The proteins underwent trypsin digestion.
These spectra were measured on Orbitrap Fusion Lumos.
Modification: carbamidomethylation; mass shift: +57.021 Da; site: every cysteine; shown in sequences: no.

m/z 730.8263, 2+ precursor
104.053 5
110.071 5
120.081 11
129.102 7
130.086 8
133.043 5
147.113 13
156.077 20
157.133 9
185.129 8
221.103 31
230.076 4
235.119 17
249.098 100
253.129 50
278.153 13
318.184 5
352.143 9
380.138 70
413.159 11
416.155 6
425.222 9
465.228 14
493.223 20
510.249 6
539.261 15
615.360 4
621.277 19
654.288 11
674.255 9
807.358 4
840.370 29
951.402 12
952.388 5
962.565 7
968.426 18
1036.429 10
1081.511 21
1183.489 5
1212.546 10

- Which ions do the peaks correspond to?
  147.11: y1
278.15: y2
425.22: y3
539.26: y4
654.29: y5
840.37: y6
968.43: y7
1081.51: y8
1212.55: y9
249.10: b2
380.14: b3
493.22: b4
621.28: b5
807.36: b6
1036.43: b8
1183.49: b9
129.10: y1-H2O
130.09: y1-NH3
951.40: y7-NH3
221.10: a2
352.14: a3
465.23: a4
230.08: DN internal
416.16: WDN internal
510.25: HMLQ internal
104.05: imm(M)
110.07: imm(H)
120.08: imm(F)

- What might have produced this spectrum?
  [-17.0265]-QHMLQWDNFMK
Conf.: 99%
Other possibilities: -

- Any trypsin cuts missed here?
  None present.

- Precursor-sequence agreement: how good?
  We calculate m/z 730.8261, so the error is +0.3 ppm.